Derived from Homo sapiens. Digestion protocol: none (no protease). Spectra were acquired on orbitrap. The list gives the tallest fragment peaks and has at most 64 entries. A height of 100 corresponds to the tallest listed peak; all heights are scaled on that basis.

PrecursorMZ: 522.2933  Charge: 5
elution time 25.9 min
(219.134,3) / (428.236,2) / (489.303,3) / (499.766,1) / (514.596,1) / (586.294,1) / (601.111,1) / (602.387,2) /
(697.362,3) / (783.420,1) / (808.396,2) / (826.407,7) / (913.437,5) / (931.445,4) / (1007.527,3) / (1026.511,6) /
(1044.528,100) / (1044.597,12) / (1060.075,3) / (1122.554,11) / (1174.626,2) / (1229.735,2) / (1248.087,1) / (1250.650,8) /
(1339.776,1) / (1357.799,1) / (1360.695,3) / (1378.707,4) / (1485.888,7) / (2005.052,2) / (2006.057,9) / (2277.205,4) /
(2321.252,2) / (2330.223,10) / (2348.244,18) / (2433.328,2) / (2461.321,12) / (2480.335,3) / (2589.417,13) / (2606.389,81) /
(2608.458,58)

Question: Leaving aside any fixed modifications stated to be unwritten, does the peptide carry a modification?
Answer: Negative.

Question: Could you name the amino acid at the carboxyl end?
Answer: Lysine (K)

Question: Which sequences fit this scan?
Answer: RRDQKWHDKQYKKAHLGTALK (confidence 0.99)

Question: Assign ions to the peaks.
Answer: 428.236 b3; 489.303 y5; 514.596 b11^3+; 602.387 y6; 783.420 b19^3+; 1007.527 b7; 1060.075 b16^2+; 1122.554 b8; 1174.626 b19^2+; 1229.735 y11; 1250.650 b9; 1339.776 y12-18; 1357.799 y12; 1360.695 b10-18; 1378.707 b10; 1485.888 y13; 2006.057 b15; 2277.205 b18; 2330.223 b19-18; 2348.244 b19; 2433.328 y20-18; 2461.321 b20

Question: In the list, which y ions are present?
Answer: y5, y6, y11, y12 and y13.

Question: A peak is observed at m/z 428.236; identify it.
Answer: Peak at m/z 428.236, assigned b3: the first 3 residues (RRD), charge 1+.

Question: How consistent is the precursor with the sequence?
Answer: Since the calculated m/z is 522.2934, the error works out to -0.2 ppm.